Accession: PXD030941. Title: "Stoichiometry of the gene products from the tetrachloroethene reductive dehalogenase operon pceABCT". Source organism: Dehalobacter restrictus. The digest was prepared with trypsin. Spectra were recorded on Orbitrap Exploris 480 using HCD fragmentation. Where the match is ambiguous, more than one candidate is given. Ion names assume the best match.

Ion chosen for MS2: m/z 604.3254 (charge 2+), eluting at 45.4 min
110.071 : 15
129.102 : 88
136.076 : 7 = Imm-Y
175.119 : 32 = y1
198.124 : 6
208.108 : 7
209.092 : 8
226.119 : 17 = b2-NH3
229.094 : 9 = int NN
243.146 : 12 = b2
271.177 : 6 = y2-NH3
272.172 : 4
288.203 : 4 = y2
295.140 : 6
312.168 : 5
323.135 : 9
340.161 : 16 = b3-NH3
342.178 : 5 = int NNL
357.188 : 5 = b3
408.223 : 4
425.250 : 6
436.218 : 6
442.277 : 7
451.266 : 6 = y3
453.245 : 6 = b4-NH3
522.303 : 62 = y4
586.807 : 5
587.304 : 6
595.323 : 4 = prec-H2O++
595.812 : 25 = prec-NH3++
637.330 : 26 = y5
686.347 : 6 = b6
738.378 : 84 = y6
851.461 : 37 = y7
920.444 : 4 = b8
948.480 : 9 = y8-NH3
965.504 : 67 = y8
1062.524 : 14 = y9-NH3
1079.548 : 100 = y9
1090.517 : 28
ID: KNNLTDAYIR, probability 0.99
Modified residues: none
Chemical formula: C52H86N16O17
Theoretical neutral mass: 1206.6357 Da
Error: +0.5 ppm
Explained intensity: 73%
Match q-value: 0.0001
Protein: Branched-chain-amino-acid aminotransferase (ilvE, A0A857DHK8)
Residues: 79-88
Neutral mass: 1206.636 Da